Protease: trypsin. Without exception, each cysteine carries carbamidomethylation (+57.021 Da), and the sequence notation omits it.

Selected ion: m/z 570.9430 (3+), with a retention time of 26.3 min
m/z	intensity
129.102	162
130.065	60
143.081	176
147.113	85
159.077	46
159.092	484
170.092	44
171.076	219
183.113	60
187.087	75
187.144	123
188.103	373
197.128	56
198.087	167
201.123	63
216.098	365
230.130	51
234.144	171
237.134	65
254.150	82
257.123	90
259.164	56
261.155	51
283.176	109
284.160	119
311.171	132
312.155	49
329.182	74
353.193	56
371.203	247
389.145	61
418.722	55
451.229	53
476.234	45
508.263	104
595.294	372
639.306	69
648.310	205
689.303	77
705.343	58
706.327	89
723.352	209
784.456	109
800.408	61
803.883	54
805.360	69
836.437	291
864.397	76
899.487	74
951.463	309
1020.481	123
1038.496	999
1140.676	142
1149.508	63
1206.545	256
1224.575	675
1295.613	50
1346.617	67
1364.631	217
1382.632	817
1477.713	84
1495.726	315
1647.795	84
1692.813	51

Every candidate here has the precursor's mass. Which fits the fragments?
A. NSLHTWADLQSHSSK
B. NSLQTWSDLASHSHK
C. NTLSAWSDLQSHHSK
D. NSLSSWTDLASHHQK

Which one? C, NTLSAWSDLQSHHSK.

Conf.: confident
Assignments:
1038.496  y9
1382.632  y12
1224.575  y10
159.092  Imm-W
188.103  a2
595.294  y5
216.098  b2
1495.726  y13
951.463  y8
836.437  y7
371.203  y3
1364.631  y12-H2O
723.352  y6
648.310  y11++
234.144  y2
198.087  b2-H2O
129.102  y1-H2O
311.171  b3-H2O
1020.481  y9-H2O
508.263  y4
706.327  y6-NH3
147.113  y1
1477.713  y13-H2O
329.182  b3
639.306  y11-H2O++
201.123  int. LS
389.145  int. WSD
183.113  int. LS-H2O
705.343  y6-H2O
353.193  y3-H2O
418.722  y7++
1295.613  y11
312.155  b3-NH3
159.077  int. SA
476.234  y8++